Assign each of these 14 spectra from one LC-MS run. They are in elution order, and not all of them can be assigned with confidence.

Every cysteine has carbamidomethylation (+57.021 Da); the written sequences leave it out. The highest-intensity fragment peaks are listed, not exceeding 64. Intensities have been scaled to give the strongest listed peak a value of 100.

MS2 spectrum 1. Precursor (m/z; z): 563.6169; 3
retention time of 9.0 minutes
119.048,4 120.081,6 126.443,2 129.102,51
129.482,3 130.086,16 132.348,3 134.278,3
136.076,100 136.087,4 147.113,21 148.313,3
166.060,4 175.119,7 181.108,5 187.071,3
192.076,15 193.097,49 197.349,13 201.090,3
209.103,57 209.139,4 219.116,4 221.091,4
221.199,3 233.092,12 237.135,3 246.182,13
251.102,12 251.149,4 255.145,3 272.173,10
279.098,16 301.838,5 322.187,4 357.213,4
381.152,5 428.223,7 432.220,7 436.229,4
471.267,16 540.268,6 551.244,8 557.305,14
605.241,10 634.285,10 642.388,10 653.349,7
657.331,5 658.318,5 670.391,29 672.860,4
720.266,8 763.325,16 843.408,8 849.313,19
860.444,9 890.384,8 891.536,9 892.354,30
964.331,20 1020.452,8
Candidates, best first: no peptide assigned
Neutral mass: 1687.829 Da

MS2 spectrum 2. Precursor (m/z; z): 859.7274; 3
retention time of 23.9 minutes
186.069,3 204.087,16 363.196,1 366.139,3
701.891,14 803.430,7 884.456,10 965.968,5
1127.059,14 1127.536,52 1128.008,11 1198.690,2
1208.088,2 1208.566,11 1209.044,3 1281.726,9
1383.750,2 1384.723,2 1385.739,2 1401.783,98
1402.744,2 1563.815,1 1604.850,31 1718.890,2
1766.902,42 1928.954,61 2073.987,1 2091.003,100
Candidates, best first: no confident match
Neutral mass: 2576.160 Da

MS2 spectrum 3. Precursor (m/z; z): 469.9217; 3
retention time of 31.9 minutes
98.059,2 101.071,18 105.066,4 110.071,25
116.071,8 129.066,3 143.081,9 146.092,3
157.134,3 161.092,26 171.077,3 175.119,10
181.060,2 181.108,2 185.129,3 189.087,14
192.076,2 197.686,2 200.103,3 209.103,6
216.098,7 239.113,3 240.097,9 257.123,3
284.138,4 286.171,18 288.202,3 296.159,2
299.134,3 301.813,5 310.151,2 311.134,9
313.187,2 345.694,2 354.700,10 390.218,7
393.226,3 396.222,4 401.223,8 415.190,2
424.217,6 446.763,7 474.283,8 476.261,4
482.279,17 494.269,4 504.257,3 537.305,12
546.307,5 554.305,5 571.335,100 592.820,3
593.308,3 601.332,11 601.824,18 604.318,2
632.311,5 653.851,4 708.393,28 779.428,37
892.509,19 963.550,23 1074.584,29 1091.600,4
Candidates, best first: unknown
Neutral mass: 1406.743 Da

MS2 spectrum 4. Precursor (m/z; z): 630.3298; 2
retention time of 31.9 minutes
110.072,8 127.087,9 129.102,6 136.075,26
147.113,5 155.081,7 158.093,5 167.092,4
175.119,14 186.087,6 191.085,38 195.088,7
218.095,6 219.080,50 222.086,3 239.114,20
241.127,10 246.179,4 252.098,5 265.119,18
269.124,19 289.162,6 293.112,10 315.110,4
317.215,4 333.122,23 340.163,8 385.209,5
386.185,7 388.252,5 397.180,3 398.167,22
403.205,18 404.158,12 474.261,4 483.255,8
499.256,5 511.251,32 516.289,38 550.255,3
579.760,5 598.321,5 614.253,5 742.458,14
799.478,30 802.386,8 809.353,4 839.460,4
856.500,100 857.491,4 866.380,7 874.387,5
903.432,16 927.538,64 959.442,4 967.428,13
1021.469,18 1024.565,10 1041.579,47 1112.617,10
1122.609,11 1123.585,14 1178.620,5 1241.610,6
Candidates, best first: no peptide assigned
Neutral mass: 1258.645 Da

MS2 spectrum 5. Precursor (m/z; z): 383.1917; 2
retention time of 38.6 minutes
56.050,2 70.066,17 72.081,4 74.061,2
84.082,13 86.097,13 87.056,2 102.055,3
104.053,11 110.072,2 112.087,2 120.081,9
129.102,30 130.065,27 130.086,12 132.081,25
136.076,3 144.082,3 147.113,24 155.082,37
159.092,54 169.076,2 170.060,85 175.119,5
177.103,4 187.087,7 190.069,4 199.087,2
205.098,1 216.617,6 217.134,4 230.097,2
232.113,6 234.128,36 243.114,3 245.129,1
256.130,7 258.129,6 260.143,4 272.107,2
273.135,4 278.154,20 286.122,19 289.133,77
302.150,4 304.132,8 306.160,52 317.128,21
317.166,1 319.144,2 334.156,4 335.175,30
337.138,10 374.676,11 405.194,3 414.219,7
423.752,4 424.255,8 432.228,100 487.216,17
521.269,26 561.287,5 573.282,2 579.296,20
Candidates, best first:
  KMGGNMK [favoured, 65%]
  another sequence or form [outside chance, 35%]
Neutral mass: 764.369 Da
Labelled peaks: y(1)-H2O (129.102) | y(1) (147.113) | y(2) (278.154) | imm(K-NH3) (84.082) | y(1)-NH3 (130.086) | precursor-NH3 2+ (374.676) | imm(M) (104.053) | b(2) (260.143) | b(2)-NH3 (243.114) | imm(N) (87.056) | y(6) 2+ (319.144) | b(3) (317.166)

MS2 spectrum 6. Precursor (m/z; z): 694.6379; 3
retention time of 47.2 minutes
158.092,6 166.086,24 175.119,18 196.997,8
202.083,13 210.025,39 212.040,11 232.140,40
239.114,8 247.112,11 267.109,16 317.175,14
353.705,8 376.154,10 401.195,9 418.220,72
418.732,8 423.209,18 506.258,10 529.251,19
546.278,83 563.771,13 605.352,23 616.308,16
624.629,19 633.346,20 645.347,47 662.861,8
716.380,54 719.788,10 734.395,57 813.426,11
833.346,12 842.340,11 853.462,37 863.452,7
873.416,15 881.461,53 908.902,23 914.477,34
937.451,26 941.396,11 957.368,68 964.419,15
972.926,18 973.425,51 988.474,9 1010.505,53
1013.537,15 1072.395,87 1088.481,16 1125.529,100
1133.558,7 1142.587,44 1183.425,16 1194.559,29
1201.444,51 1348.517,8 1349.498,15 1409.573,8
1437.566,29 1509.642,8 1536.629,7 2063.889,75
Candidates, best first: no reliable match
Neutral mass: 2080.892 Da
Part of the spectrum fits: VM(ox)EVTSQFLYR (2+, m/z 694.85): y(1) (175.119) | b(2) (247.112) | b(3) (376.154) | y(6) (813.426) | y(7) (914.477) | y(8) (1013.537) | y(9) (1142.587)

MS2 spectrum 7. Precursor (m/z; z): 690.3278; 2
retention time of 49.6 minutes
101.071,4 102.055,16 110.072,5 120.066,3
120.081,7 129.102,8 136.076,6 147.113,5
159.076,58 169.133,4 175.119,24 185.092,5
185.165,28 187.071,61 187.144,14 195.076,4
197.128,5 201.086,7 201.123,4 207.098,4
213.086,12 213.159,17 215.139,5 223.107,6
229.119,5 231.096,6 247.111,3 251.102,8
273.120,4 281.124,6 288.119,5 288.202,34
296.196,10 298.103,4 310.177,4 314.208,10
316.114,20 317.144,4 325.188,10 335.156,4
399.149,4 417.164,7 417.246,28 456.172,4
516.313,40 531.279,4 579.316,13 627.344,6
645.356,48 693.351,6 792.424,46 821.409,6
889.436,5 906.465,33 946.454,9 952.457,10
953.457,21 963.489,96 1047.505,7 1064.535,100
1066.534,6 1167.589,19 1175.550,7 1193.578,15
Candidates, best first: unidentified
Neutral mass: 1378.641 Da

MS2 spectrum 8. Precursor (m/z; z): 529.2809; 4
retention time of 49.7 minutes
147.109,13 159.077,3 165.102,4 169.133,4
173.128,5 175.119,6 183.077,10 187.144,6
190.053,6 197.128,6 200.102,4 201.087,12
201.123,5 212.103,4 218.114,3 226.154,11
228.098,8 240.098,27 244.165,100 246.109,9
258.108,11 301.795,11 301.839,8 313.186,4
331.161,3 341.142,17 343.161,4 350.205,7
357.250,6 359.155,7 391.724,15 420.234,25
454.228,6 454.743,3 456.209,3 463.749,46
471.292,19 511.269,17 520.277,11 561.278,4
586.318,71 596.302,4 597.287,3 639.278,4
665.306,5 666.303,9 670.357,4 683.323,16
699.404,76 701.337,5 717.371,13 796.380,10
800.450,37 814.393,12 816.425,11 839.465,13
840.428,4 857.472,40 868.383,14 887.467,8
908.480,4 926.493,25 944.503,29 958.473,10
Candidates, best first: none found
Neutral mass: 2113.094 Da

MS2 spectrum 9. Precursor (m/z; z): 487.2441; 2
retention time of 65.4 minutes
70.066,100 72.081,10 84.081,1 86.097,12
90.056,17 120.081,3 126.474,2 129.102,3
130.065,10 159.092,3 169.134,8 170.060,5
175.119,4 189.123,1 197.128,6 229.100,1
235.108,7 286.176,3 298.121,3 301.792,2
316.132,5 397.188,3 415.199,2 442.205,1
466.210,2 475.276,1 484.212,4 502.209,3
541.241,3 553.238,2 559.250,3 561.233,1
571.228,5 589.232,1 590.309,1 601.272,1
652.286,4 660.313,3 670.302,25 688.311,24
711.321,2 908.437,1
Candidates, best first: no reliable match
Neutral mass: 972.474 Da

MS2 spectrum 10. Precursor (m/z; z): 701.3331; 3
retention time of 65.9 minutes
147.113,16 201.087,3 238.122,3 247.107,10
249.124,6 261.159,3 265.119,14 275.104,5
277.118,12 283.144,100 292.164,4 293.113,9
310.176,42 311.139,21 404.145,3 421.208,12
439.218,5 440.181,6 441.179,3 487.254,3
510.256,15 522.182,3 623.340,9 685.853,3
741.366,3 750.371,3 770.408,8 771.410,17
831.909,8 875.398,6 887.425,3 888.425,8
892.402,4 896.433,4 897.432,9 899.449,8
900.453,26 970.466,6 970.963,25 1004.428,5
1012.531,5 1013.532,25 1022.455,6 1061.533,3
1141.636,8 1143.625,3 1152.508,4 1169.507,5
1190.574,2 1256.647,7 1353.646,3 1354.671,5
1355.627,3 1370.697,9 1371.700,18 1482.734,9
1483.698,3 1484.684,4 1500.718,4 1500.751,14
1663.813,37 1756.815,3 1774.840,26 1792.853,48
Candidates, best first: unassigned
Neutral mass: 2100.977 Da
Part of the spectrum fits: YFEYENDKLEFLAEYK (3+, m/z 701.00): y(1) (147.113) | y(2) (310.176) | b(2) (311.139) | y(3) (439.218) | b(3) (440.181) | y(4) (510.256) | y(5) (623.340) | y(6) (770.408) | y(7) (899.449) | y(8) (1012.531)

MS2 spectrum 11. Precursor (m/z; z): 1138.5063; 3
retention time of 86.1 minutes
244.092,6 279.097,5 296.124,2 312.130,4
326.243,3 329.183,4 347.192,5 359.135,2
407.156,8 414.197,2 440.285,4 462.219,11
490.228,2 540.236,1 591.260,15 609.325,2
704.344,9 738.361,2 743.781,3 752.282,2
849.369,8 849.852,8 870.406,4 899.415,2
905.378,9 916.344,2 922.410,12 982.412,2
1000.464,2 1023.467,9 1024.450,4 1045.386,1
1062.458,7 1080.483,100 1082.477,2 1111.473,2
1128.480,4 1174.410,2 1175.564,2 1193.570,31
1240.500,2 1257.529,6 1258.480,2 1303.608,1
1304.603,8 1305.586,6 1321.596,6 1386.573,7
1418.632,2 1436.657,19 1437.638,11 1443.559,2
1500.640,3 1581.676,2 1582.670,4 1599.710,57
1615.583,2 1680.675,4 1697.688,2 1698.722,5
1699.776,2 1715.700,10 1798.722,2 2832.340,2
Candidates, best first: no peptide assigned
Neutral mass: 3412.497 Da

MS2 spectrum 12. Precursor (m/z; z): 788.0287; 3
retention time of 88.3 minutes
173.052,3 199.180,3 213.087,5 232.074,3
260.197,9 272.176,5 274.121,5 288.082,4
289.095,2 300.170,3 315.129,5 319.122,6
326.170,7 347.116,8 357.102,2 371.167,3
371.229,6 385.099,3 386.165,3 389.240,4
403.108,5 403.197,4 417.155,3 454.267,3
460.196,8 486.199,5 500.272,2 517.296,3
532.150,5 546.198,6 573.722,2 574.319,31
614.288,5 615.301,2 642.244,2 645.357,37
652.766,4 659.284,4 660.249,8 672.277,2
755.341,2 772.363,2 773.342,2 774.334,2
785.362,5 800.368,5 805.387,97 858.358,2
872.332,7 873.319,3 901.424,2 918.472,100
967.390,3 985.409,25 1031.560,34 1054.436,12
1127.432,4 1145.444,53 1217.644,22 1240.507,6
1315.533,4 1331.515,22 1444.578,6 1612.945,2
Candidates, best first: not identified
Neutral mass: 2361.064 Da

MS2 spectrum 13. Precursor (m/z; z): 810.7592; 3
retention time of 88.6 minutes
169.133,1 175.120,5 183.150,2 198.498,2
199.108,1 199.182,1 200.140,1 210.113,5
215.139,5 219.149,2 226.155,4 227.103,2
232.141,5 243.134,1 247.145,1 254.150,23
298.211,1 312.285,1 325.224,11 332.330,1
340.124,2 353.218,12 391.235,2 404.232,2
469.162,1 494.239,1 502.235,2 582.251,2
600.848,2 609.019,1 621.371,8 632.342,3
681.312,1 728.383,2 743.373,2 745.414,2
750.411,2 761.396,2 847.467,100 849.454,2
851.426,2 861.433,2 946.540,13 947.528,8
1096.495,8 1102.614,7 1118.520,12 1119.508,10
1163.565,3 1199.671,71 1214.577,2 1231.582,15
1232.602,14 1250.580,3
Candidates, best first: unknown
Neutral mass: 2429.256 Da

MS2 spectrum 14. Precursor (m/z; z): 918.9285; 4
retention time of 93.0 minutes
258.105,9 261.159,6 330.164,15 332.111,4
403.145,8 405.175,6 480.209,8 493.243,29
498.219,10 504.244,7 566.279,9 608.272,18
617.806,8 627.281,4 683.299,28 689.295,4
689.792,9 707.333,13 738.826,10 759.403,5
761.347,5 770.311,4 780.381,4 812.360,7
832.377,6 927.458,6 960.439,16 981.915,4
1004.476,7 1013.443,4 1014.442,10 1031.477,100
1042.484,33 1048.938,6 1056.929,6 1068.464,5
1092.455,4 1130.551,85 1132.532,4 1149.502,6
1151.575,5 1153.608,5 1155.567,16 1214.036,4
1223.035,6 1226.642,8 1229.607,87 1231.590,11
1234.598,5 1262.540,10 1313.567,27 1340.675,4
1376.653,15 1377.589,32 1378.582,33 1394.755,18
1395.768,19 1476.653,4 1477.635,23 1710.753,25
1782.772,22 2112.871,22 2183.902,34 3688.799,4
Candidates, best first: no confident match
Neutral mass: 3671.685 Da
Part of the spectrum fits: FGEAVEQAQAVVFLASDEASFVNGHDM(ox)VVDGGMTK (4+, m/z 918.68): b(4) (405.175) | y(5) (493.243) | b(5) (504.244) | y(6) (608.272) | b(7) (761.347) | b(9) (960.439) | b(10) (1031.477) | y(10) (1068.464) | b(11) (1130.551)

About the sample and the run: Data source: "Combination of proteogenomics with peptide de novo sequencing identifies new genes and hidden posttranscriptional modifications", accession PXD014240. The sample analysed here came from Sordaria macrospora. Sample details: strain: R19027 (wild type); genotype: wild type; genome: PRJNA391581; material: mycelium; time: 7 days; medium: BMM liquid medium; method: trypsin digestion, pH 8. Digestion: trypsin.